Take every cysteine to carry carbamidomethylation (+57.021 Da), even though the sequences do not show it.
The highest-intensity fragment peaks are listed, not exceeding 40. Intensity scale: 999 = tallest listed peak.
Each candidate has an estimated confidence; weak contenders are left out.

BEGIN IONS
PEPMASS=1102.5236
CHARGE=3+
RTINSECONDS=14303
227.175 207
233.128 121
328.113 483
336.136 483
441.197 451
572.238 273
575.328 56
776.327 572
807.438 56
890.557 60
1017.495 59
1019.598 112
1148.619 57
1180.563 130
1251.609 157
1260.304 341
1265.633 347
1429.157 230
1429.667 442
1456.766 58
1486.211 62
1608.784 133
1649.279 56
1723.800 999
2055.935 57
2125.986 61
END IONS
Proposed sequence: ILLLNSHVEETDEDDPYAAYKIPDDLMW
ID confidence: probable
Molecular formula: C149H221N33O50S
Bond coverage: 12 of 27
Organism: Pseudomonas putida
Marked peaks:
227.175,b2
328.113,internal DDP
336.136,y2
441.197,internal IPDD
572.238,internal PDDLM
776.327,y6
890.557,b8
1017.495,y8
1019.598,b9
1148.619,b10
1180.563,y9
1251.609,y10
1265.633,b22++
1429.157,b25++
1429.667,b25++ M+1
1608.784,b14
1723.800,b15
2125.986,b19

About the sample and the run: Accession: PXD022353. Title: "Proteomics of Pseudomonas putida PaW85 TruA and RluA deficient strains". Sample origin: Pseudomonas putida KT2440. Recorded for this sample: strain: PaW85 (KT2440 isogenic); material: whole cells; genotype: wild type; medium: M9 glucose + casamino acids; time: mid-log phase. The digestion used trypsin. MS instrument: LTQ Orbitrap XL.